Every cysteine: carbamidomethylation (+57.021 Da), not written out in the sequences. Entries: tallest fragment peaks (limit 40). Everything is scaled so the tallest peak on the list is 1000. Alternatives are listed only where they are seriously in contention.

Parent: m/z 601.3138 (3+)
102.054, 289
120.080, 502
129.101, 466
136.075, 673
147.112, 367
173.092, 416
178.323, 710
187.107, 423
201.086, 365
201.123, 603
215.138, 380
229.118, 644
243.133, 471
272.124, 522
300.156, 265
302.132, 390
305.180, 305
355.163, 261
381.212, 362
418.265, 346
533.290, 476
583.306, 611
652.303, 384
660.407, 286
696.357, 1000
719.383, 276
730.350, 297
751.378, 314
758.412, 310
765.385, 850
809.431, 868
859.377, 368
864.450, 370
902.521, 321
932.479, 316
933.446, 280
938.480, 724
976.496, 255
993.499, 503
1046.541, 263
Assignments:
| m/z | ion |
|---|---|
| 696.357 | y6 |
| 809.431 | y7 |
| 765.385 | b7 |
| 938.480 | y8 |
| 136.075 | imm Y |
| 229.118 | int. VE |
| 201.123 | y2-NH3 |
| 993.499 | b9 |
| 533.290 | y5 |
| 243.133 | int. EL |
| 129.101 | y1-H2O |
| 652.303 | b6 |
| 215.138 | int. EL-CO |
| 864.450 | b8 |
| 147.112 | y1 |
| 418.265 | y4 |
| 305.180 | y3 |
| 102.054 | imm E |
Top candidate: QLHESGLVELYDLSAK (99%)
Modifications: none
Mass error: -3.4 ppm
Share of listed intensity explained: 54%
Order taken from the database: Q1-G6, S14-A15

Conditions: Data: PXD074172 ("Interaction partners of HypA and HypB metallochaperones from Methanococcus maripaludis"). Derived from Methanococcus maripaludis. The digest was prepared with trypsin. Instrument | Orbitrap Fusion Lumos.